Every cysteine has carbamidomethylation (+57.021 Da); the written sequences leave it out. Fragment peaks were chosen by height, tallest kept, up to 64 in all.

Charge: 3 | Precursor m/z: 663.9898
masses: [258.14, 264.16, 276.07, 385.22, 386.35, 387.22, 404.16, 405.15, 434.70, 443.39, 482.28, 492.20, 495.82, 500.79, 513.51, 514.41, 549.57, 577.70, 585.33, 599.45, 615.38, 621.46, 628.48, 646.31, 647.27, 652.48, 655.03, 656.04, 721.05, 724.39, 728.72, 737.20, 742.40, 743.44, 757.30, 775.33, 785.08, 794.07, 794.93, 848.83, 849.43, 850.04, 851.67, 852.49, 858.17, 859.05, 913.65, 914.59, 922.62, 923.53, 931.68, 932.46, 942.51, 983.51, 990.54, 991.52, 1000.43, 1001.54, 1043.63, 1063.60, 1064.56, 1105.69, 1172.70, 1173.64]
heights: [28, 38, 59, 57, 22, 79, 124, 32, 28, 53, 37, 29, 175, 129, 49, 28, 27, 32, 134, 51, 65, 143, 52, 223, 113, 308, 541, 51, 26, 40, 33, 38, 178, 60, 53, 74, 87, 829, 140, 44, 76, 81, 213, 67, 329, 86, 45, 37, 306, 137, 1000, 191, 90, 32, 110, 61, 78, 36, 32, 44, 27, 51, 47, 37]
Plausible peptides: {"KCDIRPDDSKEQLEEK": "99%"}
PTMs: only the fixed ones
Mass error: +0.1 ppm
Share of listed intensity explained: 58%
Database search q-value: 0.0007
Residues the ladder does not order: I4-D7, S9-K10, Q12-E14
Explained peaks:
y2-18 258.14
y2 276.07
b3 404.16
y8^2+ 495.82
b8^2+ 500.79
y15^3+ 621.46
y5 646.31
y5 13C 647.27
a6 742.40
y6-18 757.30
y6 775.33
y13-18^2+ or b13-17^2+ 785.08
y13^2+ 794.07
y14^2+ 851.67
b14^2+ 858.17
b15^2+ 922.62
y15^2+ 931.68
y8 990.54
y8 13C 991.52
b8 1000.43
b8 13C 1001.54
y9 1105.69

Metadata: Organism: Staphylococcus aureus subsp. aureus str. Newman. Digestion: trypsin. Fragment masses are of low resolution, good to about 0.5 m/z.